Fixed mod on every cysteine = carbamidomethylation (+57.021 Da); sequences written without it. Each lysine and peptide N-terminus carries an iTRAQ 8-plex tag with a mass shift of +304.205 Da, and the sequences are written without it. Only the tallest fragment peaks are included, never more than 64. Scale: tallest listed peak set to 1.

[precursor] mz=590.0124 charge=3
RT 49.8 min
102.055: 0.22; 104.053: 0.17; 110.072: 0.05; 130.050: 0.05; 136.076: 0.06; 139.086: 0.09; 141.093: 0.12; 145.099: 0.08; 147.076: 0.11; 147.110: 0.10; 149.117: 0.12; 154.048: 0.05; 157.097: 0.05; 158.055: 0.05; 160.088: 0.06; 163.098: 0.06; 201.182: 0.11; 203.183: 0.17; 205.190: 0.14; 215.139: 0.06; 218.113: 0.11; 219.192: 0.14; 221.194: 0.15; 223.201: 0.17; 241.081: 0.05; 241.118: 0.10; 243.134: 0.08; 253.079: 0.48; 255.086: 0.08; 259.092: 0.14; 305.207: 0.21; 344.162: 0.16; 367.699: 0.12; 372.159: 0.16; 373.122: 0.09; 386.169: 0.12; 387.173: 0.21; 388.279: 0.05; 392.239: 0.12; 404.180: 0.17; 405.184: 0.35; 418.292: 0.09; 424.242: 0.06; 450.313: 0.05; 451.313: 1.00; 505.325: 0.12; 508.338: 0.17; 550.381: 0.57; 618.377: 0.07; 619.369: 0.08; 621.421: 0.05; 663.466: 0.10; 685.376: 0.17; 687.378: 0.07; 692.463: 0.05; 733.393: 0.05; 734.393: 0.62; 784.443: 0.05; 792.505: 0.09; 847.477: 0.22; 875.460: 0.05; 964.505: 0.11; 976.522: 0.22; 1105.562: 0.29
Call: SLNDLEELVK, probability 99%
Elemental formula: C64[13C]14H134N18[15N]2O25 | Explained intensity: 39% | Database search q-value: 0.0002 | Precursor neutral mass: 1767.015 Da | Order not shown by the fragments: none
Annotation:
- 451.313: y_1
- 734.393: b_4
- 550.381: y_2
- 1105.562: b_7
- 976.522: b_6
- 847.477: b_5
- 102.055: imm E
- 392.239: b_1
- 505.325: b_2
- 663.466: y_3
- 792.505: y_4
- 619.369: b_3

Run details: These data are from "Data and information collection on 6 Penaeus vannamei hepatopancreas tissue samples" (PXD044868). organism=Penaeus vannamei. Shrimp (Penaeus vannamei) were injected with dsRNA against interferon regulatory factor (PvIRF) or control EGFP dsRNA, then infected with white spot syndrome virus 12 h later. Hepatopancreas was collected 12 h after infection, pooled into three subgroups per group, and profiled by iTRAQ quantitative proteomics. Hepatopancreas protein extraction, iTRAQ labelling of pooled subgroups (3 per group), LC-MS/MS on a Q Exactive HF. Recorded for this sample: material: hepatopancreas; treatment: white spot syndrome virus infection; time: 12 h post infection. Digestion enzyme: trypsin. Mass spectrometer used: Q Exactive HF.